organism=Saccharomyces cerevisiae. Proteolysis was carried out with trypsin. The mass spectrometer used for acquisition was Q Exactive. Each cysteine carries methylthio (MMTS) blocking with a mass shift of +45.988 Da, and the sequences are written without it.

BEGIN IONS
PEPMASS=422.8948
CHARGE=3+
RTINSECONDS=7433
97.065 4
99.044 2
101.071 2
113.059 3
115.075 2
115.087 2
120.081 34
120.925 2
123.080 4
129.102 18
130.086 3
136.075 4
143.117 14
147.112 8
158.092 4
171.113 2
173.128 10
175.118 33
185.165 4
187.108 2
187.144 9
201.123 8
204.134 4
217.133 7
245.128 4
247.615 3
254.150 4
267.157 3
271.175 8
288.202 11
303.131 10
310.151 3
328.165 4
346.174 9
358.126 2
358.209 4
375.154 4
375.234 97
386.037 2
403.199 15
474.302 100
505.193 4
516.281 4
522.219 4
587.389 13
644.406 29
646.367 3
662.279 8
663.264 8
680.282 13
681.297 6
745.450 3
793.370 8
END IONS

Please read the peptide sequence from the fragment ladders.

The precursor ion (m/z 422.8948, charge 3+) has a neutral mass of 1265.663 Da.

y ions, from the C-terminus, starting at water plus a proton (19.018):
y1 175.118: +156.100 = R
y2 288.202: +113.084 = L/I
y3 375.234: +87.032 = S
y4 474.302: +99.068 = V
y5 587.389: +113.087 = L/I
y6 644.406: +57.017 = G
y7 745.450: +101.044 = T
Final y -> MH+: 521.22 = a gap of unknown composition

b ladder, starting at 1.007 for a proton, read from the N-terminus:
b? 375.154: +374.147 = a gap of unknown composition
b? 522.219: +147.065 = F
b? 680.282: +158.063 = a gap (could be A + S, or G + T, in either order)
b? 793.370: +113.088 = L/I

The steps fix (374.147 Da)FTGLVSLR, where a mass stands for residues that they leave open. Leu and Ile weigh the same, so both are written L.

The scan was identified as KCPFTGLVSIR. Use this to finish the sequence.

KC[Methylthio]P weighs 374.145, for the gap of 374.147.
Total: 1265.662 Da calculated, 1265.663 Da from the precursor.

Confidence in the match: high
Interpreted peaks: y1 = 175.118, y2 = 288.202, y3 = 375.234, y4 = 474.302, y5 = 587.389, y6 = 644.406, y7 = 745.450, b3 = 375.154, b4 = 522.219, b6 = 680.282, b7 = 793.370, y1-NH3 = 158.092, y2-NH3 = 271.175, y3-NH3 = 358.209, b3-NH3 = 358.126, b4-NH3 = 505.193, b5-H2O 2+ = 303.131, b6-H2O = 662.279, b6-NH3 = 663.264, GL-CO internal = 143.117, GL internal = 171.113, SI-CO internal = 173.128, VS internal = 187.108, SI internal = 201.123, PF-CO internal = 217.133, PF internal = 245.128, PFT-H2O internal = 328.165, PFT internal = 346.174, PFTG internal = 403.199, PFTGL internal = 516.281, immonium F = 120.081